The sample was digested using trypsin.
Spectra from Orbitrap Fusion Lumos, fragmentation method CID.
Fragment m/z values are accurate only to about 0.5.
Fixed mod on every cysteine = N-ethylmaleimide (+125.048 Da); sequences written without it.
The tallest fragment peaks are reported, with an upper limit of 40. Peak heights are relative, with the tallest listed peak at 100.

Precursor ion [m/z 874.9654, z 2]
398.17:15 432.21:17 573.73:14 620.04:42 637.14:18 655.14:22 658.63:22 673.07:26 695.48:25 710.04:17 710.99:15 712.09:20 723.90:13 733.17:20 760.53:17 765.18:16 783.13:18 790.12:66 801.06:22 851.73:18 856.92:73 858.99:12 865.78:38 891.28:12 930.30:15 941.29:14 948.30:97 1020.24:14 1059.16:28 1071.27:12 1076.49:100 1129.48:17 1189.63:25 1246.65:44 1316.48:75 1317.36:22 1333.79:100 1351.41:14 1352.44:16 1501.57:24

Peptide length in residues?
Residue count: 18.

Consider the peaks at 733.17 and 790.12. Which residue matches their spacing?
A gap of 56.95 fits glycine (G), residue mass 57.02.

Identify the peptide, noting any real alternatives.
1. NSTISGIQGTGLGMAITK	high

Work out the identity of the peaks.
y11+ (1076.49), y14+ (1333.79), y10+ (948.30), y14-NH3+ (1316.48), y8+ (790.12), y13+ (1246.65), y6+ (620.04), parent-H2O++ (865.78), b7+ (673.07), y12+ (1189.63), b16+ (1501.57), b7-H2O+ (655.14), b8+ (801.06), y7+ (733.17), b8-H2O+ (783.13), b12+ (1129.48), y4+ (432.21), b4-H2O+ (398.17), y10-H2O+ (930.30), b10-H2O+ (941.29), y15++ (723.90), y9+ (891.28)